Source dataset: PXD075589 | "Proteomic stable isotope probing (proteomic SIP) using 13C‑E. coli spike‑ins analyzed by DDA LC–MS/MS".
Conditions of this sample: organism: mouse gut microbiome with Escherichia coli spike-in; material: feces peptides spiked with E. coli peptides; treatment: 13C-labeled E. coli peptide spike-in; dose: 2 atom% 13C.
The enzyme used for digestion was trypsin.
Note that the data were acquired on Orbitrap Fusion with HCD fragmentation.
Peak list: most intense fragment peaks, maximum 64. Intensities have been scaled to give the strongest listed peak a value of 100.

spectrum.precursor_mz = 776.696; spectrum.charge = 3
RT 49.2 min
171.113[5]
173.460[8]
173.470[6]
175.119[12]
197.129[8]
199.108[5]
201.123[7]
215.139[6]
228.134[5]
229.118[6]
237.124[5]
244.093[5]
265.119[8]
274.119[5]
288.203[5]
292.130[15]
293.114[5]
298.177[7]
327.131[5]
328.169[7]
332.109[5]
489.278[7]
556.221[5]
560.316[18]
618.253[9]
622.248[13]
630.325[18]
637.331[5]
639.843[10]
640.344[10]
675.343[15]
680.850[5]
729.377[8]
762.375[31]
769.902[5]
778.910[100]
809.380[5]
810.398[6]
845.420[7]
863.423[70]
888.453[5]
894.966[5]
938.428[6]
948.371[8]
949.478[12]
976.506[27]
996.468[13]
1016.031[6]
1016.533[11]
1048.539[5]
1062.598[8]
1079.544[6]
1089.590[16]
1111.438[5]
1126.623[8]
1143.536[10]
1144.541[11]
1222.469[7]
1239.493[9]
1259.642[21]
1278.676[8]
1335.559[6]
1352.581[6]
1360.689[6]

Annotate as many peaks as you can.
y1 (175.119), a2 (237.124), b2 (265.119), y2 (288.203), internal NPD (327.131), y4 (489.278), y5 (560.316), internal PDNYQ (618.253), b5 (622.248), y6 (675.343), y7 (762.375), y8-H2O (845.420), y8 (863.423), b8 (948.371), y9 (976.506), y10 (1089.590), b9 (1111.438), b10-NH3 (1222.469), b10 (1239.493), b11-NH3 (1335.559), b11 (1352.581)

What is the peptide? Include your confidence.
YTNENPDNYQLITSDASNIR
Conf.: 99%
Runners-up: none close